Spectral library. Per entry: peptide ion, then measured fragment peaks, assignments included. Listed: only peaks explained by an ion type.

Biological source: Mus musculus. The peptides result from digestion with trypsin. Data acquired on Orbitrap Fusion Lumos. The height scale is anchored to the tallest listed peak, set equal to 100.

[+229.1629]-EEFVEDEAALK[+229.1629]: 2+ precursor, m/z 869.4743
230.170/100 "cleaved tag"
488.255/63 "b2"
635.324/48 "b3"
978.462/38 "b6"
376.277/36 "y1"
359.213/34 "b1"
489.360/30 "y2"
460.259/24 "a2"
1107.505/22 "b7"
863.437/22 "b5"
607.332/21 "a3"
760.478/17 "y5"
631.435/17 "y4"
734.393/17 "b4"
875.508/16 "y6"
706.398/15 "a4"
331.219/15 "a1"
560.396/14 "y3"
1249.585/13 "b9"
Assignment confidence: 0.99

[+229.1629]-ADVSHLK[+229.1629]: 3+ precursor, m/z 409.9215
416.235/100 "b2"
376.277/63 "y1"
230.171/51 "cleaved tag"
489.361/48 "y2"
602.336/35 "b4"
515.304/35 "b3"
584.325/20 "b4-H2O"
574.341/13 "a4"
301.208/12 "b1"
487.309/10 "a3"
223.156/6 "int(HL-CO)"
273.213/6 "a1"
225.099/6 "int(SH)"
251.151/4 "int(HL)"
626.420/4 "y3"
313.714/4 "y3++"
207.088/3 "int(SH-H2O)"
197.104/3 "int(SH-CO)"
187.108/2 "int(VS)"
711.400/2 "a5"
359.250/2 "y1-NH3"
713.452/1 "y4"
739.396/1 "b5"
Assignment confidence: 0.99